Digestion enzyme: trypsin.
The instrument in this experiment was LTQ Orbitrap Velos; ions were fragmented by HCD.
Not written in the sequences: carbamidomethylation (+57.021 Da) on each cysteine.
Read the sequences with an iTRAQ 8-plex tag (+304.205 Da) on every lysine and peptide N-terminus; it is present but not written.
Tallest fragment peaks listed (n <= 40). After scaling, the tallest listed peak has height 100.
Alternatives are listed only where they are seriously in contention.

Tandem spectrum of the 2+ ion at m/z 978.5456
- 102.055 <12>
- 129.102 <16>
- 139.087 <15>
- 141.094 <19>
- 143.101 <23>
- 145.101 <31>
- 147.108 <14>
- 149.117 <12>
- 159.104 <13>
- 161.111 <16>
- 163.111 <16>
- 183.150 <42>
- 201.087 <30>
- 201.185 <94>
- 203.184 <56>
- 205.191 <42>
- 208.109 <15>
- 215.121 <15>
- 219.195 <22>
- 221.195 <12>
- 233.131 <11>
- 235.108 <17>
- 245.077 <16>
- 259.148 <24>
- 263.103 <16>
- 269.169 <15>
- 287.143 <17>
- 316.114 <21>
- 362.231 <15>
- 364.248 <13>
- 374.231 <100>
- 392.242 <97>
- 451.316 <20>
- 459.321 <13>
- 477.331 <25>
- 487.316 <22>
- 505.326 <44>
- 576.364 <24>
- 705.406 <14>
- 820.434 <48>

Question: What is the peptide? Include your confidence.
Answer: SLAEDFAEQPIK (very strong)

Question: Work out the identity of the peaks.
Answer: E immonium 102.055 | internal AED 316.114 | a1 364.248 | b1 392.242 | y1 451.316 | a2 477.331 | b2-H2O 487.316 | b2 505.326 | b3 576.364 | b4 705.406 | b5 820.434

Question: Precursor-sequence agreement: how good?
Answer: Against the calculated m/z of 978.5485, the error is -3.0 ppm.

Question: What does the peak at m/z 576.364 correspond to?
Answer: The ion at m/z 576.364 is b3, corresponding to the first 3 residues (SLA), charge 1+.

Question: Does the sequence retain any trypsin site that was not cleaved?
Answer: No missed sites.

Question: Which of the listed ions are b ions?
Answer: b1, b2, b3, b4 and b5.